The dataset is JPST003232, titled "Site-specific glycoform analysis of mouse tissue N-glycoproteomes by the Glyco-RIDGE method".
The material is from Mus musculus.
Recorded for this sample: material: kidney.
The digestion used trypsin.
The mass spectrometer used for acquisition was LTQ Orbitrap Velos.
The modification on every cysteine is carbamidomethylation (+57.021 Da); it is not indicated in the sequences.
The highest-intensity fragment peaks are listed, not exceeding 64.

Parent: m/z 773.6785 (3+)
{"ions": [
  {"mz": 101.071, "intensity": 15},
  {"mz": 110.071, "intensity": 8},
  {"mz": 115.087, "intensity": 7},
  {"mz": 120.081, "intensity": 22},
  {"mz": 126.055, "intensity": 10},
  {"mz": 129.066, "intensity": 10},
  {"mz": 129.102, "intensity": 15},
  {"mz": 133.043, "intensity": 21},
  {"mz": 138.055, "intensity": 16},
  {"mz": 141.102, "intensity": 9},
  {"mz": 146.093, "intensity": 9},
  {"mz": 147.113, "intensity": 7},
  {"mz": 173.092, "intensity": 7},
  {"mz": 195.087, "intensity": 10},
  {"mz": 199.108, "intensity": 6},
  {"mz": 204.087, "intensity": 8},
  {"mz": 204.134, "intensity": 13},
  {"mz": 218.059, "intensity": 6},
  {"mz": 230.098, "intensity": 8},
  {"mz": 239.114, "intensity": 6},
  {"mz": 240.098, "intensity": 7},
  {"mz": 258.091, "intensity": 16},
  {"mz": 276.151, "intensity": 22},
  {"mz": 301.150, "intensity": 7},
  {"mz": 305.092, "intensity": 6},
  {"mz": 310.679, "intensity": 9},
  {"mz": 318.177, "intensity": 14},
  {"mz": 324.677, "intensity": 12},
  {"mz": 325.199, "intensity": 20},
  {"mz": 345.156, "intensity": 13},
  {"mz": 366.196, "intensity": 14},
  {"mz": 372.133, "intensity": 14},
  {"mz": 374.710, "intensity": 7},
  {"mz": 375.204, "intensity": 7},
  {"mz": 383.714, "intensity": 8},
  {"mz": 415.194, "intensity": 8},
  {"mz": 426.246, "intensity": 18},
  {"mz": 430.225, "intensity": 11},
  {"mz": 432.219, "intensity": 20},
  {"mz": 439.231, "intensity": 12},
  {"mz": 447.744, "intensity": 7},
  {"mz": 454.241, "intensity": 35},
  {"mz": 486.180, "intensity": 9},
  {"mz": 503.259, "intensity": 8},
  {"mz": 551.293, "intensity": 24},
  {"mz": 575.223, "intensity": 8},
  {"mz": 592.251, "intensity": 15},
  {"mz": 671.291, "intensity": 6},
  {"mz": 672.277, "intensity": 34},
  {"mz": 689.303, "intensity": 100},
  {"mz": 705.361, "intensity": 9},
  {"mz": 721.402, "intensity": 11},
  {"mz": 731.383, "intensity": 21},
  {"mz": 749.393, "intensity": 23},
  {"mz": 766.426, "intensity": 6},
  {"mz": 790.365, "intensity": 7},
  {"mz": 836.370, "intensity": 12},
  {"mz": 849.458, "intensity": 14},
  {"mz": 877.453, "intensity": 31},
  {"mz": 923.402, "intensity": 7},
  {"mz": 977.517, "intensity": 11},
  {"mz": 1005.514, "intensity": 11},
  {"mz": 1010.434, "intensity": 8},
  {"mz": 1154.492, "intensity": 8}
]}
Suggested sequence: PAREPPTQQCGSSSFPCNNGK [near certain, 99%]
Mods: only the fixed ones
Theoretical neutral mass: 2318.0168 Da
Mass error: -1.4 ppm
Intensity explained: 81%
Bond coverage: 17 of 20
Protein match: Low-density lipoprotein receptor-related protein 2 (Lrp2, A2ARV4)
Residues: 1016-1036
Protein's organism: Mus musculus
Termini: one end was not made by the enzyme
Residues whose order the peaks leave open: P1-R3, G11-S12
Fragment matches:
689.303: y6
454.241: b4
672.277: y6-NH3
877.453: b8
551.293: b5
749.393: b7
276.151: b5^2
120.081: F immonium
731.383: b7-H2O
133.043: C(cam) immonium
432.219: y4
325.199: b3
426.246: a4
258.091: internal-PC
101.071: Q immonium
129.102: y1-H2O
592.251: y5
372.133: internal-PCN
366.196: b7-H2O^2
318.177: y3
849.458: a8
345.156: y6^2
204.134: y2
324.677: b6^2
439.231: b8^2
836.370: y7
430.225: b8-H2O^2
1005.514: b9
721.402: a7
977.517: a9
486.180: internal-PCNN
141.102: a2
503.259: b9^2
575.223: y5-NH3
415.194: y4-NH3
1010.434: y9
1154.492: y11
147.113: y1
923.402: y8
375.204: b7^2
301.150: y3-NH3
199.108: internal-PT
305.092: internal-CGS
218.059: internal-CG